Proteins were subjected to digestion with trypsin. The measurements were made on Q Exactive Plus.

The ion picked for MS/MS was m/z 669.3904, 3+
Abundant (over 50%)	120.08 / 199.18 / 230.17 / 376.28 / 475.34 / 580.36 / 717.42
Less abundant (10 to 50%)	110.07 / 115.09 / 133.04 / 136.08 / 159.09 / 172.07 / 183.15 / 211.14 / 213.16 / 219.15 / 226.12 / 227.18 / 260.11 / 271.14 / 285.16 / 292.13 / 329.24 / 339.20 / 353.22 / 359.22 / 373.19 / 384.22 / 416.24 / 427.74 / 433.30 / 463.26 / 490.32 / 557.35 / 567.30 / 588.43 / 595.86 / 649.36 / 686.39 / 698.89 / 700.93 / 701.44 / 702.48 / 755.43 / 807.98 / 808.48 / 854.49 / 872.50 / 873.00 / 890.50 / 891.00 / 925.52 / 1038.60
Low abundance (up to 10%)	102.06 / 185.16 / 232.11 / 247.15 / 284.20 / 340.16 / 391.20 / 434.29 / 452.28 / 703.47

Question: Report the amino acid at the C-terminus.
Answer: K = lysine.

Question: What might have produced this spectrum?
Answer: LLGNVLVC(+57.02)VLAHHFGK(+229.16)
Conf.: 99%

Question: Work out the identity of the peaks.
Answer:
* 376.28 = y1
* 433.30 = y2
* 580.36 = y3
* 717.42 = y4
* 359.22 = y4++
* 854.49 = y5
* 427.74 = y5++
* 925.52 = y6
* 463.26 = y6++
* 1038.60 = y7
* 649.36 = y9++
* 698.89 = y10++
* 755.43 = y11++
* 890.50 = y14++
* 227.18 = b2
* 284.20 = b3
* 199.18 = a2
* 172.07 = internal-GN
* 185.16 = internal-VL-CO
* 213.16 = internal-VL
* 232.11 = internal-VC(+57.02)-CO
* 260.11 = internal-VC(+57.02)
* 271.14 = internal-GNV
* 373.19 = internal-LVC(+57.02)
* 384.22 = internal-LGNV
* 110.07 = immonium H
* 120.08 = immonium F
* 133.04 = immonium C(cam)
* 230.17 = tag ion
* 891.00 = y14++ isotope

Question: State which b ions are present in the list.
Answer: b2 and b3.

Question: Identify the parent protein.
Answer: Hemoglobin subunit beta (HBB, P60524), residues 105 to 120; number of other genes with the same peptide: 1.

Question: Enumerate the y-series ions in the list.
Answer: y1, y2, y3, y4, y5, y6, y7, y9, y10, y11 and y14.